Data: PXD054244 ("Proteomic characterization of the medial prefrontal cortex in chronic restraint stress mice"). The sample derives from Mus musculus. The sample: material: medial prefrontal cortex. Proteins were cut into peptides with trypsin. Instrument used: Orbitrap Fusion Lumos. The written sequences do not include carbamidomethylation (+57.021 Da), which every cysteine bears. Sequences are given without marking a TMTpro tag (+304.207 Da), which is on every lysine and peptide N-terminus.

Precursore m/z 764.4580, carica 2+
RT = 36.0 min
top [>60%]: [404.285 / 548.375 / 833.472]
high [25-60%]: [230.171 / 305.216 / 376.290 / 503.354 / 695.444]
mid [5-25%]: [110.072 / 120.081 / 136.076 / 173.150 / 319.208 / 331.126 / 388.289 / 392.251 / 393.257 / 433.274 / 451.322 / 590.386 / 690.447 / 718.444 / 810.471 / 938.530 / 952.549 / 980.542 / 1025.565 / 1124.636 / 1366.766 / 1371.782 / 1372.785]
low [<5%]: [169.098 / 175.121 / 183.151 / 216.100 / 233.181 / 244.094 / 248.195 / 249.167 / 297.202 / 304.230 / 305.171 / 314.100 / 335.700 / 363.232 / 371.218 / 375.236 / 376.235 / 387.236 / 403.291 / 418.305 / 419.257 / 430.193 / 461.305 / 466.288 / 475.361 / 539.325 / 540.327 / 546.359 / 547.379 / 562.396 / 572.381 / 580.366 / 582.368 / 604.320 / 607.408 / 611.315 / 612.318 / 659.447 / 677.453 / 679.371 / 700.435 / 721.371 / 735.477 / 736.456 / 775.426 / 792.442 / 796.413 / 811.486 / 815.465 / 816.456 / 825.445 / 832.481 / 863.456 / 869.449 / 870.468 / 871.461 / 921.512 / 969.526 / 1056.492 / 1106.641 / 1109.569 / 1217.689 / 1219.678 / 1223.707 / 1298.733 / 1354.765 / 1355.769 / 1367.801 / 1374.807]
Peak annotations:
451.322	y1
548.375	y2
695.444	y3
810.471	y4
938.530	y5
1025.565	y6
1124.636	y7
404.285	b1
503.354	b2
590.386	b3
718.444	b4
833.472	b5
980.542	b6
921.512	y5-NH3
572.381	b3-H2O
700.435	b4-H2O
815.465	b5-H2O
376.290	a1
475.361	a2
562.396	a3
690.447	a4
952.549	a6
216.100	internal-SQ
244.094	internal-QD
331.126	internal-SQD
430.193	internal-VSQD
120.081	imm F
305.216	cleaved tag
Proposed peptides:
* VVSQDFPK: 0.99
PTMs: only the fixed ones
Chemical formula: C58[13C]14H116N12[15N]4O19
Calculated monoisotopic mass: 1526.8954 Da
Share of listed intensity explained: 67%
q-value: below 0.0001
Stretches of unproven order: none